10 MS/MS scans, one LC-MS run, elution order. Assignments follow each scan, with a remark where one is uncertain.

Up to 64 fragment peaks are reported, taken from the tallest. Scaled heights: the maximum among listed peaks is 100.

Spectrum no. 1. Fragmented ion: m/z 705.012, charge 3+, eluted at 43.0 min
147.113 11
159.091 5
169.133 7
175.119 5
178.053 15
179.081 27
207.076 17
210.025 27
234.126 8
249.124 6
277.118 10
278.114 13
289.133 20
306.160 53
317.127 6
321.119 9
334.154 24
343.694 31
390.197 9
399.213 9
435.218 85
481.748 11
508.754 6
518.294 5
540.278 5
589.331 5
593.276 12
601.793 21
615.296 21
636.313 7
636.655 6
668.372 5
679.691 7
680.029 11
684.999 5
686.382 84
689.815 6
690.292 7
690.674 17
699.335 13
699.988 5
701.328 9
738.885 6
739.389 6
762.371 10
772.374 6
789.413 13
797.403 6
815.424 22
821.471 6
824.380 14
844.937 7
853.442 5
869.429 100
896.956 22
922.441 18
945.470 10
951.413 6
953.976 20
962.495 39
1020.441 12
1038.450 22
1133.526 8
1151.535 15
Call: [Carbamyl]-YNSQTAKDSIFEPAKGGEK (confidence 85%)
Precursor neutral mass: 2112.014 Da
Fragment annotation: y1 = 147.11; y4 = 390.20; y5 = 518.29; y6 = 589.33; y7 = 686.38; y7(2+) = 343.69; y8 = 815.42; y9 = 962.50; y9(2+) = 481.75; y14(2+) = 738.89; y15(2+) = 789.41; y16(2+) = 853.44; y17(2+) = 896.96; y18(2+) = 953.98; b1 = 207.08; b2 = 321.12; b8 = 951.41; b9 = 1038.45; b10 = 1151.54; y7-H2O = 668.37; y8-H2O = 797.40; y8-H2O(2+) = 399.21; y9-NH3 = 945.47; y16-NH3(2+) = 844.94; b6-H2O = 690.29; b9-H2O = 1020.44; b10-H2O = 1133.53; a1 = 179.08; prec-NH3(3+) = 699.34; int(FE-CO) = 249.12; int(FE) = 277.12; int(PAKGGE) = 540.28; y14(2+) M+1 = 739.39

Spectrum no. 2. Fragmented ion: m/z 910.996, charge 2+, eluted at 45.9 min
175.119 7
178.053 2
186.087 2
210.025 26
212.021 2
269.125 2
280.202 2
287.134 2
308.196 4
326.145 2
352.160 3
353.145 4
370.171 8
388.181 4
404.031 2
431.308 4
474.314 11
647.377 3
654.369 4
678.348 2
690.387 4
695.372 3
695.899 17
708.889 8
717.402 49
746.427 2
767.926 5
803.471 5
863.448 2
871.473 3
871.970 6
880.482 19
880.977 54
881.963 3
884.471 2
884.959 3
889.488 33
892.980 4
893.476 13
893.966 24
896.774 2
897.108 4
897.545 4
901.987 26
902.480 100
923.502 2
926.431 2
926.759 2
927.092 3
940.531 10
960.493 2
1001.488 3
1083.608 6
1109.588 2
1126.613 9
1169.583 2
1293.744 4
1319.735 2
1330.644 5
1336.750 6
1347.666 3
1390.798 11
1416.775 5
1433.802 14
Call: QGTTPPIWHLTDK[Carbamyl]KR (confidence 55%); else QGTTPPIWHLTDKK[Carbamyl]R (confidence 35%)
The peaks do not settle the modification site.
Precursor neutral mass: 1819.977 Da
Fragment annotation, assuming the first: y1 = 175.12; y3 = 474.31; y5 = 690.39; y6 = 803.47; y7 = 940.53; y8 = 1126.61; y10 = 1336.75; y11 = 1433.80; y11(2+) = 717.40; y12(2+) = 767.93; b2 = 186.09; b3 = 287.13; b4 = 388.18; b7 = 695.37; b12 = 1347.67; y7-NH3 = 923.50; y8-NH3 = 1109.59; y11-NH3 = 1416.78; y11-NH3(2+) = 708.89; b3-H2O = 269.13; b4-H2O = 370.17; b7-NH3 = 678.35; b9-NH3 = 1001.49; b12-NH3 = 1330.64; prec-H2O(2+) = 901.99; prec-NH3(2+) = 902.48; int(PPI) = 308.20

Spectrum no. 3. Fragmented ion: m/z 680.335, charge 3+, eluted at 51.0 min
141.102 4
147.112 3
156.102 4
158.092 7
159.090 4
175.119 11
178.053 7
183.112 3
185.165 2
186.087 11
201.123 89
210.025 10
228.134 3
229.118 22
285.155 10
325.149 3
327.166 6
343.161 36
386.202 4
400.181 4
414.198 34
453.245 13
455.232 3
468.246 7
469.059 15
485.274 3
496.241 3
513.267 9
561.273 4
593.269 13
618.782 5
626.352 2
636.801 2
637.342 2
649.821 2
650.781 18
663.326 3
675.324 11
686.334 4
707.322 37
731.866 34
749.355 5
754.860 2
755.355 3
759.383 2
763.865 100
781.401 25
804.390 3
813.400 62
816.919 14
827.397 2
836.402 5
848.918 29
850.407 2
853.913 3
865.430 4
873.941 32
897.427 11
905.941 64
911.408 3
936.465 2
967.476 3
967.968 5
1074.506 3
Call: DINAVLIDM[Dioxidation]ERQGDVYR (confidence 85%)
Precursor neutral mass: 2037.983 Da
Fragment annotation: y1 = 175.12; y9(2+) = 593.27; y10(2+) = 650.78; y11(2+) = 707.32; y12(2+) = 763.87; y13(2+) = 813.40; y14(2+) = 848.92; y15(2+) = 905.94; b2 = 229.12; b3 = 343.16; b4 = 414.20; b5 = 513.27; b6 = 626.35; y1-NH3 = 158.09; y12-H2O(2+) = 754.86; y12-NH3(2+) = 755.36; y13-H2O(2+) = 804.39; y15-NH3(2+) = 897.43; b3-H2O = 325.15; b5-NH3 = 496.24; a2 = 201.12; a4 = 386.20; a5 = 485.27; int(NA) = 186.09; int(IN) = 228.13; int(NAV) = 285.16; int(QGDV) = 400.18

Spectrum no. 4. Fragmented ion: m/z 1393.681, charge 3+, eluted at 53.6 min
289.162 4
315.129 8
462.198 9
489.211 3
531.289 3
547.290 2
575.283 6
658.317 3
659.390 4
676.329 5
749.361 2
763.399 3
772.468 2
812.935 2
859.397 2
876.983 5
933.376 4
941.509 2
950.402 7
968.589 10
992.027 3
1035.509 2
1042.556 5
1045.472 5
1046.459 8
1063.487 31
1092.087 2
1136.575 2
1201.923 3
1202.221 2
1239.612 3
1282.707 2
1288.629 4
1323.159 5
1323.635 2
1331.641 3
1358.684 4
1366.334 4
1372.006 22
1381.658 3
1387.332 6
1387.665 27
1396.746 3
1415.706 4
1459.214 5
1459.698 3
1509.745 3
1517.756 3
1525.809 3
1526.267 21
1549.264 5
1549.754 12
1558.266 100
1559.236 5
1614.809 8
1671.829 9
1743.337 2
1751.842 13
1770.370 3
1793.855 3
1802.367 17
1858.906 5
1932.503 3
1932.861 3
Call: NAEFLTC[Carbamidomethyl]NIPTSNASNNM[Oxidation]VTTEKVENGQEPVIKLENR with an M+1 precursor (confidence 99%)
Precursor neutral mass: 4178.021 Da (M+1 peak)
Fragment annotation: y2 = 289.16; y4 = 531.29; y5 = 659.39; y6 = 772.47; y8 = 968.59; y11 = 1282.71; y12 = 1396.75; y13 = 1525.81; y13(2+) = 763.40; y14(2+) = 812.94; y15(2+) = 876.98; y16(2+) = 941.51; y17(2+) = 992.03; y18(2+) = 1042.56; y19(2+) = 1092.09; y23(2+) = 1323.16; y24(2+) = 1358.68; y25(2+) = 1415.71; y26(2+) = 1459.21; y27(2+) = 1509.75; y28(2+) = 1558.27; y29(2+) = 1614.81; y30(2+) = 1671.83; y31(2+) = 1751.84; y32(2+) = 1802.37; y33(2+) = 1858.91; y34(3+) = 1288.63; y35(3+) = 1331.64; b3 = 315.13; b4 = 462.20; b5 = 575.28; b6 = 676.33; b8 = 950.40; b9 = 1063.49; y28-CH4SO(2+) = 1526.27; y28-H2O(2+) = 1549.26; y28-NH3(2+) = 1549.75; y31-NH3(2+) = 1743.34; y32-CH4SO(2+) = 1770.37; y32-NH3(2+) = 1793.86; b6-H2O = 658.32; b8-NH3 = 933.38; b9-H2O = 1045.47; b9-NH3 = 1046.46; a5 = 547.29; prec-CH4SO(3+) = 1372.01; prec-H2O(3+) = 1387.33; prec-NH3(3+) = 1387.67; int(LTC[Carbamidomethyl]N) = 489.21

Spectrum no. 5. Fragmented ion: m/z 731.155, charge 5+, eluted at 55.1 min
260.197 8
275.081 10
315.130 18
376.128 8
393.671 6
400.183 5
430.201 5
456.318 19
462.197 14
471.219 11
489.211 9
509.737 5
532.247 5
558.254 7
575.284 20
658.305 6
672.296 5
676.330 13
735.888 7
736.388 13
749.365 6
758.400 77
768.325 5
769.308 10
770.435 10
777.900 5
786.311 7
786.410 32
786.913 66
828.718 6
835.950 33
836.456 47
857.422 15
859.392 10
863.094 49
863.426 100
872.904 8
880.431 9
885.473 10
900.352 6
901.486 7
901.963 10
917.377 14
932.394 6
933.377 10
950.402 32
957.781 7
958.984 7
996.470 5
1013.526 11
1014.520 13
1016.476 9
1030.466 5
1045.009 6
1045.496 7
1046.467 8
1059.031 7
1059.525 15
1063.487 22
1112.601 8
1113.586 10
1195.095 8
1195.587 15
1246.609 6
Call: NAEFLTC[Carbamidomethyl]NIPTSNASNNMVTTEKVEN[Deamidated]GQEPVIK with an M+1 precursor (confidence 85%)
Precursor neutral mass: 3650.739 Da (M+1 peak)
Fragment annotation: y2 = 260.20; y4 = 456.32; y7 = 770.44; y8 = 885.47; y9 = 1014.52; y10 = 1113.59; y13(2+) = 736.39; y14(2+) = 786.91; y15(2+) = 836.46; y16(2+) = 901.96; y17(2+) = 958.98; y19(2+) = 1059.53; y22(2+) = 1195.59; y24(3+) = 863.43; b3 = 315.13; b4 = 462.20; b5 = 575.28; b6 = 676.33; b8 = 950.40; b9 = 1063.49; y14-H2O(2+) = 777.90; b5-NH3 = 558.25; b8-H2O = 932.39; b8-NH3 = 933.38; b9-NH3 = 1046.47; int(C[Carbamidomethyl]N) = 275.08; int(TC[Carbamidomethyl]N) = 376.13; int(PTSN) = 400.18; int(PTSNA) = 471.22; int(LTC[Carbamidomethyl]N) = 489.21

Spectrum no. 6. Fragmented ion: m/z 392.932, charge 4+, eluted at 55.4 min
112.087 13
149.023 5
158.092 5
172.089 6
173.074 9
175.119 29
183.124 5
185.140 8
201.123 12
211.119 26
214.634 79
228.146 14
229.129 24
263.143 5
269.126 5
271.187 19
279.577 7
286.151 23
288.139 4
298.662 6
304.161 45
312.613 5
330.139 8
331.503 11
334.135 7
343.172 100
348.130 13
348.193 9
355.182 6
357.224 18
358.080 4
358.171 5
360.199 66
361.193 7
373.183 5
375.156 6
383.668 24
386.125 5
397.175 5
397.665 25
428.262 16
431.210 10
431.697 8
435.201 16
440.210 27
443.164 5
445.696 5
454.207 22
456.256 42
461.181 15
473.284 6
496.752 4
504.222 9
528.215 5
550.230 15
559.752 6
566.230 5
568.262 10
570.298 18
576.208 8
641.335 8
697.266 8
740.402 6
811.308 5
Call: ARDINAVLIDMER with an iron(III) ion in place of three protons (+52.911 Da) (unlocalised) (confidence 90%)
Precursor neutral mass: 1567.699 Da
Fragment annotation: y1 = 175.12; y2 = 304.16; y3 = 435.20; b2 = 228.15; b3 = 343.17; b3(2+) = 172.09; b4 = 456.26; b5 = 570.30; b6 = 641.34; b7 = 740.40; y1-NH3 = 158.09; y2-H2O = 286.15; b2-NH3 = 211.12; a4 = 428.26; imm(R-NH3) = 112.09

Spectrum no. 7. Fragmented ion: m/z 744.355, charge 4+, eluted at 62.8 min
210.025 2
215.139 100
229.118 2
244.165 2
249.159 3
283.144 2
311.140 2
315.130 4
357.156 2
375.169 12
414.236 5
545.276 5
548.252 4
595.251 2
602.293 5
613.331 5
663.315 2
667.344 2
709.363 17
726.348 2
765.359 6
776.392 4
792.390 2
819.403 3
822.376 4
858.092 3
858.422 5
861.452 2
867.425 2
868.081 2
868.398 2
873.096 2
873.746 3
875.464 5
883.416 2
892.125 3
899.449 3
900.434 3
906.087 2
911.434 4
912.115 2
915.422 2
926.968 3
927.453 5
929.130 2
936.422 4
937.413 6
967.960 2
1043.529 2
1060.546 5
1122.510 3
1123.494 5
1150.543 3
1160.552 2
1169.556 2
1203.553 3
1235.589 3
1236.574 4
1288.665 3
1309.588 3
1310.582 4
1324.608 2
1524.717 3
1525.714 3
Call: GLKDMGYGN[Deamidated]WISKPQEEKNFYLC[Carbamidomethyl]PV (confidence 35%); else GLKDMGYGNWISKPQ[Deamidated]EEKNFYLC[Carbamidomethyl]PV (confidence 30%); else GLKDMGYGNWISKPQEEKN[Deamidated]FYLC[Carbamidomethyl]PV (confidence 25%)
The peaks do not settle the modification site.
Precursor neutral mass: 2973.391 Da
Fragment annotation, assuming the first: y2 = 215.14; y3 = 375.17; y9 = 1169.56; b4 = 414.24; b5 = 545.28; b6 = 602.29; b7 = 765.36; b8 = 822.38; b9 = 937.41; b10 = 1123.49; b11 = 1236.57; b13(2+) = 726.35; b17(2+) = 967.96; b22(3+) = 867.43; y3-H2O = 357.16; b21-NH3(2+) = 1235.59; int(FY-CO) = 283.14; int(FY) = 311.14

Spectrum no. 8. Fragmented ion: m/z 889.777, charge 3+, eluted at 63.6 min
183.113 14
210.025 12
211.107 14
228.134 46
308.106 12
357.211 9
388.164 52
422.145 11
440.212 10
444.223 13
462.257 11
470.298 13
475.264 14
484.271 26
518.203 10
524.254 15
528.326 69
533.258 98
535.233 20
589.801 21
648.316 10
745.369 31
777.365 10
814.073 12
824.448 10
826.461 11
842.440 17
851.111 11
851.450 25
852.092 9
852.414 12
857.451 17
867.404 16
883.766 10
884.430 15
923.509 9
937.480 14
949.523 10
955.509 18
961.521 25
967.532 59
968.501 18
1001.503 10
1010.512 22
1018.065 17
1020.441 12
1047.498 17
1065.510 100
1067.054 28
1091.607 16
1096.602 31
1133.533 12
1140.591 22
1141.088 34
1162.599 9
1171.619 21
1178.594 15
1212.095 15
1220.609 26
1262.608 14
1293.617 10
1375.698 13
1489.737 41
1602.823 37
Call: LNC[Carbamidomethyl]FLEQDLKLDIPTGTT[Phospho]PQRK (confidence 90%); else LNC[Carbamidomethyl]FLEQDLKLDIPTGT[Phospho]TPQRK (confidence 10%)
The peaks do not settle the modification site.
Precursor neutral mass: 2666.309 Da
Fragment annotation, assuming the first: y4 = 528.33; y7 = 867.40; y9 = 1065.51; y9(2+) = 533.26; y10 = 1178.59; y10(2+) = 589.80; y11 = 1293.62; y14(2+) = 824.45; y17(2+) = 1010.51; y18(2+) = 1067.05; y19(2+) = 1140.59; y20(2+) = 1220.61; y20(3+) = 814.07; b2 = 228.13; b3 = 388.16; b4 = 535.23; b5 = 648.32; b6 = 777.37; b8 = 1020.44; b9 = 1133.53; b12 = 1489.74; b12(2+) = 745.37; b13 = 1602.82; y9-H3PO4 = 967.53; y9-H2O = 1047.50; y9-H3PO4(2+) = 484.27; y9-H2O(2+) = 524.25; y16-NH3(2+) = 937.48; y17-H3PO4(2+) = 961.52; y17-H2O(2+) = 1001.50; y18-H3PO4(2+) = 1018.07; y19-H3PO4(2+) = 1091.61; y20-H3PO4(2+) = 1171.62; y20-NH3(2+) = 1212.10; b2-NH3 = 211.11; b4-NH3 = 518.20; prec-H2O(3+) = 883.77; int(C[Carbamidomethyl]F) = 308.11; int(DLK) = 357.21; int(DLKL) = 470.30; y19(2+) M+1 = 1141.09

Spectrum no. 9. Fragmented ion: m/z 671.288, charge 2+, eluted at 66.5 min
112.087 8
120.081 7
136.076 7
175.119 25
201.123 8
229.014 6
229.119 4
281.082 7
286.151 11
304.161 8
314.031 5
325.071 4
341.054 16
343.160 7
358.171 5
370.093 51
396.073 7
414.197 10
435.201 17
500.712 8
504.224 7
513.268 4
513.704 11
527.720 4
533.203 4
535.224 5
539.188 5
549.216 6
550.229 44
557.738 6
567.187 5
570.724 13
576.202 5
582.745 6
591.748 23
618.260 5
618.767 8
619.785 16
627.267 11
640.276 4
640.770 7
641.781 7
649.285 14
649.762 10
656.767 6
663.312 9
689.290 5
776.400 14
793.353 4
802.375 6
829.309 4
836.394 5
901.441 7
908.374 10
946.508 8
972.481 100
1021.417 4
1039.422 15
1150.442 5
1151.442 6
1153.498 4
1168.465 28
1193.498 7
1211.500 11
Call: unassigned
Precursor neutral mass: 1340.561 Da

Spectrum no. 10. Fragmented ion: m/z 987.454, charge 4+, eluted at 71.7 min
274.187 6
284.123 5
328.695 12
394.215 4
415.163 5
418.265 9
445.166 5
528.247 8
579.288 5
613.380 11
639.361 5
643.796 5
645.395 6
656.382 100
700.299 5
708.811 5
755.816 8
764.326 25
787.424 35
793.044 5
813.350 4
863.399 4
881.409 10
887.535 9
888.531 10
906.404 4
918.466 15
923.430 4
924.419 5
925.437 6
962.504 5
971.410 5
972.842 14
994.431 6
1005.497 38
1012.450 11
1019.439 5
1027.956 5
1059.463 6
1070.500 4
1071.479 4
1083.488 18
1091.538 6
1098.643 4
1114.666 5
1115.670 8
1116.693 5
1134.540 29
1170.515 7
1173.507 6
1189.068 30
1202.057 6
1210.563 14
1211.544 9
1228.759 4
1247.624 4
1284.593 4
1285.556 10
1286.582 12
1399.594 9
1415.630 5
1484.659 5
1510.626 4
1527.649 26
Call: ALHGEATNSMASDNQPEGMISESLDNLESMMPNK[Carbamyl]VR (confidence 90%)
Precursor neutral mass: 3945.787 Da
Fragment annotation: y2 = 274.19; y5 = 656.38; y5(2+) = 328.70; y6 = 787.42; y6(2+) = 394.22; y7 = 918.47; y8 = 1005.50; y9 = 1134.54; y10 = 1247.62; y21(2+) = 1210.56; b6 = 579.29; b9 = 881.41; b10 = 1012.45; b11 = 1083.49; b12 = 1170.52; b13 = 1285.56; b14 = 1399.59; b14(2+) = 700.30; b15 = 1527.65; b15(2+) = 764.33; b19(2+) = 971.41; b20(2+) = 1027.96; y5-NH3 = 639.36; y21-NH3(2+) = 1202.06; b9-H2O = 863.40; b10-H2O = 994.43; b15-NH3 = 1510.63; b15-NH3(2+) = 755.82; b20-NH3(2+) = 1019.44; int(PEG) = 284.12; int(PEGM) = 415.16; int(SDNQ) = 445.17; int(PEGMI) = 528.25

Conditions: Sampled organism(s): Homo sapiens. Conditions of this sample: strain: HEK-293T; material: cells. Proteolysis was carried out with trypsin. Instrument = Q Exactive; fragmentation = HCD.